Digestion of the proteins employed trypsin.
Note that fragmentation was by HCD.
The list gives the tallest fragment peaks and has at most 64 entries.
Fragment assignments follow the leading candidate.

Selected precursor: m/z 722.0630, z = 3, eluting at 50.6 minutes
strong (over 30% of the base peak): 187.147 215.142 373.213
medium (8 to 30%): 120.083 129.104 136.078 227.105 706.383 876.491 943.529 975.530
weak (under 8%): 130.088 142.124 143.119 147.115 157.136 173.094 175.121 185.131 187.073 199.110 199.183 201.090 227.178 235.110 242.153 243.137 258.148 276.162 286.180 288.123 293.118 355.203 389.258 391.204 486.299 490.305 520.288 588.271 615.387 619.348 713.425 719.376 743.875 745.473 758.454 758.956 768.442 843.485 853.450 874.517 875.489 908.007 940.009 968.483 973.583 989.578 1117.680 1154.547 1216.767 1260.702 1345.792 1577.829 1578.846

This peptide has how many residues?
Residue count: 19.

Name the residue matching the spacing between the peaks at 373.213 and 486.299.
Spacing 113.086 -> leucine or isoleucine (L/I), residue mass 113.084.

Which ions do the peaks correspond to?
147.12: y1, 276.16: y2, 373.21: y3, 486.30: y4, 713.43: y6, 876.49: y7, 989.58: y8, 1117.68: y9, 1345.79: y11, 758.45: y13²⁺, 875.49: y15²⁺, 940.01: y16²⁺, 975.53: y17²⁺, 215.14: b2, 286.18: b3, 129.10: y1-H2O, 130.09: y1-NH3, 258.15: y2-H2O, 355.20: y3-H2O, 843.49: y15-CH4SO²⁺, 908.01: y16-CH4SO²⁺, 943.53: y17-CH4SO²⁺, 187.15: a2, 157.14: internal-LA-CO, 173.09: internal-AE-CO, 185.13: internal-LA, 199.11: internal-PE-CO, 199.18: internal-LL-CO, 201.09: internal-AE, 227.11: internal-PE, 227.18: internal-LL, 243.14: internal-IE, 288.12: internal-AES, 391.20: internal-LYN, 136.08: immonium Y, 758.96: y13²⁺ 13C

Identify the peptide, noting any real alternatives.
TLAESM(+15.99)GIEVKLYNLLPEK (0.99)

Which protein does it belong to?
Tyrosine aminotransferase (TAT, P17735), residues 174 to 192.